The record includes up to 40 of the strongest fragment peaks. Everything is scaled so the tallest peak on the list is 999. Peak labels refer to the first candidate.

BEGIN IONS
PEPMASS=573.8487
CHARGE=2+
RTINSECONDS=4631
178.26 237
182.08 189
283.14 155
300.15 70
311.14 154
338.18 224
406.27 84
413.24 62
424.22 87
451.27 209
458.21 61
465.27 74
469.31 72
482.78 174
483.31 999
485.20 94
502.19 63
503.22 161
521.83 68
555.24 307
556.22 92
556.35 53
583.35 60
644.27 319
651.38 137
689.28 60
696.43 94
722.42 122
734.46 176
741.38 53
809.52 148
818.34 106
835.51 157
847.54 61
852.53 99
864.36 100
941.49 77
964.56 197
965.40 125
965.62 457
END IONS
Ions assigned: 182.08 y1 +Y, 338.18 y2 +R, 451.27 y3 +L, 734.46 y6 +GLI, 847.54 y7 +L, 300.15 b3 +AEV, 413.24 b4 +L, 583.35 b6 +GL, 696.43 b7 +I, 809.52 b8 +L, 965.62 b9 +R, 483.31 b9²⁺
Suggested sequence: AEVLGLILRY
Est. probability: 99%
Runners-up: n/a
Molecular formula: C54H91N13O14 | Monoisotopic mass: 1145.6808 Da | Share of listed intensity explained: 44% | Bonds covered: 6 of 9 | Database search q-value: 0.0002 | Protein: DNA-dependent protein kinase catalytic subunit (PRKDC, P78527) | Species: Homo sapiens
Looks chimeric with: YFFGEGYTY, charge 2, m/z 573.74; its peaks: 311.14 b2, 458.21 b3, 503.22 y4, 644.27 b5, 689.28 y6, 864.36 b7

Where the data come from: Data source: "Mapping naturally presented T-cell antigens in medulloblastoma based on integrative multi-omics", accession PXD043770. The sample under study is from Homo sapiens. Experimental condition: material: brain tumor tissue; clinical group: medulloblastoma; extract: HLA class I immunoprecipitation (W6/32). No protease step here; the peptides were measured undigested. Run on Orbitrap Fusion Lumos, fragmented with CID.